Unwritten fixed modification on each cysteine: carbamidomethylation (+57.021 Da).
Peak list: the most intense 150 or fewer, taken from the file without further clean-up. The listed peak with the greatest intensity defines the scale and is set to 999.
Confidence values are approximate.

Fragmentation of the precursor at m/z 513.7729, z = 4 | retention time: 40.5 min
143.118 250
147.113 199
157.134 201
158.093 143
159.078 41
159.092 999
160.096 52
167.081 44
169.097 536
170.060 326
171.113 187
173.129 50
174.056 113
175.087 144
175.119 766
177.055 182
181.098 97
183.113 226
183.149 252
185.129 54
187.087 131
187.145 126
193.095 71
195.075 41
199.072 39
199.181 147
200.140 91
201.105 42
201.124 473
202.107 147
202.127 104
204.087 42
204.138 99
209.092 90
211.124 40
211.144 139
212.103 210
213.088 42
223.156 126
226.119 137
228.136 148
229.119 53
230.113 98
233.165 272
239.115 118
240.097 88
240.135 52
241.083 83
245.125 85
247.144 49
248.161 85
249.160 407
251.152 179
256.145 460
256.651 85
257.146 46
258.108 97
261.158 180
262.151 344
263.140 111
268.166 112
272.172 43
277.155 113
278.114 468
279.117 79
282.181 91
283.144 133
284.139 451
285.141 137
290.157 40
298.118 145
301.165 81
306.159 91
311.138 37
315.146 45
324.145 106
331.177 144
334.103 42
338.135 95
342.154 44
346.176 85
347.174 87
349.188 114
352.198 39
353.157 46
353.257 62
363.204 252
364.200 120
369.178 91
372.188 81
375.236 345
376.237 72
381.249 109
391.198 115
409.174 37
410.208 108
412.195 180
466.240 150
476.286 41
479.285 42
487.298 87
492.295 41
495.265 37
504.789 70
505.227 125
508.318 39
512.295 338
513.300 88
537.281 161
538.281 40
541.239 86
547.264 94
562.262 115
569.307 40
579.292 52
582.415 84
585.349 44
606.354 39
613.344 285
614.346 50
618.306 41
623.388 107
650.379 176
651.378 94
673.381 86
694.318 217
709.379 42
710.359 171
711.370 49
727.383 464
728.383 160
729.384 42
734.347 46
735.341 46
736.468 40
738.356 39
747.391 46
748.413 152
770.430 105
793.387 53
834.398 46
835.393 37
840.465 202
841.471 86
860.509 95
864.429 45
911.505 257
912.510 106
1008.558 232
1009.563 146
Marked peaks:
y1: 175.119
y2: 262.151
y3: 375.236
y4^2: 256.651
y5: 613.344
y6: 727.383
y6^2: 364.200
y7: 840.465
y8: 911.505
y9: 1008.558
y10^2: 569.307
b3: 278.114
b4: 391.198
y1-NH3: 158.093
y2-NH3: 245.125
y4-NH3: 495.265
y6-H2O: 709.379
y6-NH3: 710.359
a4: 363.204
internal PAL: 282.181
internal THL: 352.198
internal NTH: 353.157
internal PWQ: 412.195
internal LNTH: 466.240
internal PWQE: 541.239
imm W: 159.092
imm W 13C: 160.096
b3 13C: 279.117
y3 13C: 376.237
y5 13C: 614.346
y6 13C: 728.383
y6 13C2: 729.384
y7 13C: 841.471
y8 13C: 912.510
y9 13C: 1009.563
Best match: GGYILPWQEPALNTHLSR, almost certain
PTMs: none | Elemental formula: C94H142N26O26 | Calculated mass: 2051.0589 Da | Backbone bonds with an ion: 12 of 17 | Protein match: Maltase-glucoamylase (MGAM, O43451) | Order not shown by the fragments: G1-Y3, L5-Q8

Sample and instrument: The material is from Homo sapiens. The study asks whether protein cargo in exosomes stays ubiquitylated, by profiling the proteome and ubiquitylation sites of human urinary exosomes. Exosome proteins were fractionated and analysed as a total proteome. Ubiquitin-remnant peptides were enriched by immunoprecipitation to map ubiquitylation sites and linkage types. Sample conditions: material: urinary exosomes. Digestion protease: trypsin. Fragmentation was done with HCD.